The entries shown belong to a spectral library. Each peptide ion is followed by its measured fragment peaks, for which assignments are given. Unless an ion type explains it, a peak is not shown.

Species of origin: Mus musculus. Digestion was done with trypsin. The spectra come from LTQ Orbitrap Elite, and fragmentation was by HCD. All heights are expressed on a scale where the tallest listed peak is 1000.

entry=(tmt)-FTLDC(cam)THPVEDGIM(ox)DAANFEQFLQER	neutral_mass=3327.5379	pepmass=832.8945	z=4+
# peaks
110.071 <973> "imm. H"
120.081 <574> "imm. F"
133.043 <130> "imm. C(cam)"
158.092 <123> "y1-NH3"
175.119 <390> "y1"
187.071 <131> "int DA"
230.171 <498> "whole tag"
258.109 <114> "int EQ"
263.070 <290> "int M(ox)D"
326.172 <117> "int PVE"
432.221 <209> "y3"
478.292 <135> "b2"
498.220 <195> "int PVEDG"
545.302 <314> "y4"
552.772 <394> "b7^2"
591.367 <134> "b3"
601.305 <135> "b8^2"
650.831 <255> "b9^2"
692.370 <306> "y5"
706.400 <294> "b4"
715.348 <262> "b10^2"
772.881 <252> "b11^2"
801.379 <1000> "b12^2"
803.411 <177> "y6-NH3"
820.433 <416> "y6"
857.920 <225> "b13^2"
858.419 <353> "b13^2 M+1"
866.443 <221> "b5"
949.476 <511> "y7"
967.475 <457> "b6"
1076.543 <214> "a7"
1096.540 <138> "y8"
1104.537 <455> "b7"
1210.589 <304> "y9"
1281.615 <176> "y10"
P(correct): 99%